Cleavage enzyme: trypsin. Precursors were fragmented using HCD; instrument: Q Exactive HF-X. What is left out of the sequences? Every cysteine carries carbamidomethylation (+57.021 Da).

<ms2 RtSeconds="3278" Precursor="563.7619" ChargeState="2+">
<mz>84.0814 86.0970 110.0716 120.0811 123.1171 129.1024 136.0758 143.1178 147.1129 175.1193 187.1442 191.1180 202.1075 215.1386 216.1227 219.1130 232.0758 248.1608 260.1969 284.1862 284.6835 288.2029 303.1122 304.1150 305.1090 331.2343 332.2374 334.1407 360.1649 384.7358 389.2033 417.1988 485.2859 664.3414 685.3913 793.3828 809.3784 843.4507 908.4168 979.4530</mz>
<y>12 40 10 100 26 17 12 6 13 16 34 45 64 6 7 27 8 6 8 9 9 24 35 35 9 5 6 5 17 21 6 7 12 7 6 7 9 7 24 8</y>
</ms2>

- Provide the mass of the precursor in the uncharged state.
  The calculation (m/z − 1.00728) × 2 returns 1125.509 Da.

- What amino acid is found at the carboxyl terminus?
  Arginine (R)

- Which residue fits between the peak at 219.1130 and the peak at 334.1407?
  Observed 115.0277, residue mass 115.0269, matched to aspartate (D).

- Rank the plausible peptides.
  FADENFDLR, confident

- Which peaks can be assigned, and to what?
  175.12 y(1), 288.20 y(2), 664.34 y(5), 793.38 y(6), 908.42 y(7), 979.45 y(8), 219.11 b(2), 334.14 b(3), 191.12 a(2), 86.10 immonium L/I, 120.08 immonium F

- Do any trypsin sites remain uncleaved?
  Missed cleavages: none.